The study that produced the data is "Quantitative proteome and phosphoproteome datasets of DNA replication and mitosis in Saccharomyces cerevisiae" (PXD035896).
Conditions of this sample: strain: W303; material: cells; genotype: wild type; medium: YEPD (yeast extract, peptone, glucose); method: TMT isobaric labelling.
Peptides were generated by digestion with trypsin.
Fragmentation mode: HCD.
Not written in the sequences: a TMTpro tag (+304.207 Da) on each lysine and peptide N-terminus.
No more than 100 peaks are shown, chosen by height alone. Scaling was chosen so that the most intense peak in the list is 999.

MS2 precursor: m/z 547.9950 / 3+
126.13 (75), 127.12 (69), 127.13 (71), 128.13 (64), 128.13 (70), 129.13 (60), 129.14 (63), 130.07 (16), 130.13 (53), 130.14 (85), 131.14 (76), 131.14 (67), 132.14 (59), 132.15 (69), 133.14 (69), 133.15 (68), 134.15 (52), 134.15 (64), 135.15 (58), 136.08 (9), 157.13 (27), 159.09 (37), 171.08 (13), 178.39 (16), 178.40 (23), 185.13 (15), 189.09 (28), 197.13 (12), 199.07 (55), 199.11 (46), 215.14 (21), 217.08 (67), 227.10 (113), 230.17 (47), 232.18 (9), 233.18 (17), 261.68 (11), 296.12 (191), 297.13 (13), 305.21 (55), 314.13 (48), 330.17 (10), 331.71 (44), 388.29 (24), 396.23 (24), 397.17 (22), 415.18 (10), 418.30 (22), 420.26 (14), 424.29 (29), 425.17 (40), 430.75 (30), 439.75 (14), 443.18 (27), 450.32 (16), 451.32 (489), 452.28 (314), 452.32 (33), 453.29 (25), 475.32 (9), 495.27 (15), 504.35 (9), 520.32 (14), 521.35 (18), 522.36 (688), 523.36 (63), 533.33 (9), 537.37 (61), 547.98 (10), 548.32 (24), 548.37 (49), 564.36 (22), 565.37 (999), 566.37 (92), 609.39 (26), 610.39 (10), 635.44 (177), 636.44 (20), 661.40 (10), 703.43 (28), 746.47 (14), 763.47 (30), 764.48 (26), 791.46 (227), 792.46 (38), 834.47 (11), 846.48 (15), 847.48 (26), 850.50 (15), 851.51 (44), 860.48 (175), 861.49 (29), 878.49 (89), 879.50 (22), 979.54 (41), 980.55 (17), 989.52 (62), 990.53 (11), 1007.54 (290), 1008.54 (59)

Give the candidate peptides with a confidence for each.
FLPESELAK, probability 99%

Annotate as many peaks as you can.
126.13 (reporter ion), 127.12 (reporter ion), 127.13 (reporter ion), 128.13 (reporter ion), 128.13 (reporter ion), 129.13 (reporter ion), 129.14 (reporter ion), 130.13 (reporter ion), 130.14 (reporter ion), 131.14 (reporter ion), 131.14 (reporter ion), 132.14 (reporter ion), 132.15 (reporter ion), 133.14 (reporter ion), 133.15 (reporter ion), 134.15 (reporter ion), 134.15 (reporter ion), 135.15 (reporter ion), 157.13 (internal LA-CO), 185.13 (internal LA), 189.09 (internal ES-CO), 199.07 (internal ES-H2O), 199.11 (internal PE-CO), 217.08 (internal ES), 227.10 (internal PE), 261.68 (y2^2+), 296.12 (internal PES-H2O), 297.13 (internal PES-H2O M+1), 305.21 (cleaved tag), 314.13 (internal PES), 330.17 (internal SEL), 424.29 (a1), 443.18 (internal PESE), 451.32 (y1), 452.28 (b1), 452.32 (y1 M+1), 453.29 (b1 M+1), 504.35 (y2-H2O), 522.36 (y2), 523.36 (y2 M+1), 537.37 (a2), 565.37 (b2), 566.37 (b2 M+1), 635.44 (y3), 636.44 (y3 M+1), 746.47 (y4-H2O), 763.47 (a4), 764.48 (y4), 791.46 (b4), 792.46 (b4 M+1), 850.50 (a5), 851.51 (y5), 860.48 (b5-H2O), 861.49 (b5-H2O M+1), 878.49 (b5), 879.50 (b5 M+1), 979.54 (a6), 980.55 (a6 M+1), 989.52 (b6-H2O), 990.53 (b6-H2O M+1), 1007.54 (b6), 1008.54 (b6 M+1)

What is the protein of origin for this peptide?
Large ribosomal subunit protein mL44 (MRPL3, P36516), residues 64 to 72.